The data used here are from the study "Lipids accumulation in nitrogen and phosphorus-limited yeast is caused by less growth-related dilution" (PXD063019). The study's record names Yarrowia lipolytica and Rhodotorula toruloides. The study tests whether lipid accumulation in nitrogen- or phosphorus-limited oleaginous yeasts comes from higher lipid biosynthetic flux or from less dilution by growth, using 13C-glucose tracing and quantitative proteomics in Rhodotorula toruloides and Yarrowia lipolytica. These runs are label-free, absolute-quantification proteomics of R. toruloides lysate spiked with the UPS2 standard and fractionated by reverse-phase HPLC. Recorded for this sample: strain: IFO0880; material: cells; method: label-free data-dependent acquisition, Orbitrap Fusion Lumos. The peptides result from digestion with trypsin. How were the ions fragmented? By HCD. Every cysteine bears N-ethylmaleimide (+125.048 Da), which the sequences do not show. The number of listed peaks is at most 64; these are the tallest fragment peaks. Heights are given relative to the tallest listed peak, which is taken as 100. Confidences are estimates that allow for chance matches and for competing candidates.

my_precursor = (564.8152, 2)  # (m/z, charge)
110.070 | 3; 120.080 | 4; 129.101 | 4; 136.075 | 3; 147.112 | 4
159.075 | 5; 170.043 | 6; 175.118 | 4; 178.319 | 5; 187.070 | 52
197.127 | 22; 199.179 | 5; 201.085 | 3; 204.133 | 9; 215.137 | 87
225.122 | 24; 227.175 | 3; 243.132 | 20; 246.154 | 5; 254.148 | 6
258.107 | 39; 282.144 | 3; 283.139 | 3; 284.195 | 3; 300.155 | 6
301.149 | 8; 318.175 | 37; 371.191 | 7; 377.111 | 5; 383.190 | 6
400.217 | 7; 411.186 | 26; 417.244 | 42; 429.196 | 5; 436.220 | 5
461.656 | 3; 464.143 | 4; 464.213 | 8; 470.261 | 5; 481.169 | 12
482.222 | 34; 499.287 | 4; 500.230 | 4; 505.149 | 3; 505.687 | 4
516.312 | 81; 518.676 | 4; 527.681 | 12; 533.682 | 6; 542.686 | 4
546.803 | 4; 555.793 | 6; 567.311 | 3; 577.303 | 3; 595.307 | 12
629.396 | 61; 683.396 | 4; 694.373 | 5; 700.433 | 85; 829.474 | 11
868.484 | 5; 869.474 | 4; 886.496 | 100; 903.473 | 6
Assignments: 147.112 (y1), 204.133 (y2), 318.175 (y3), 417.244 (y4), 516.312 (y5), 629.396 (y6), 700.433 (y7), 829.474 (y8), 886.496 (y9), 243.132 (b2), 300.155 (b3), 429.196 (b4), 500.230 (b5), 129.101 (y1-H2O), 301.149 (y3-NH3), 400.217 (y4-NH3), 499.287 (y5-NH3), 868.484 (y9-H2O), 869.474 (y9-NH3), 225.122 (b2-H2O), 282.144 (b3-H2O), 411.186 (b4-H2O), 482.222 (b5-H2O), 595.307 (b6-H2O), 694.373 (b7-H2O), 215.137 (a2), 159.075 (int GE-CO), 187.070 (int GE), 201.085 (int EA), 258.107 (int GEA), 284.195 (int AIV), 371.191 (int LGEA)
Sequence: ELGEAIVVNGK
How sure: high
Modified residues: none
Calculated mass: 1127.6186 Da
Precursor mass error: -2.5 ppm
Cleavages seen: 9 of 10
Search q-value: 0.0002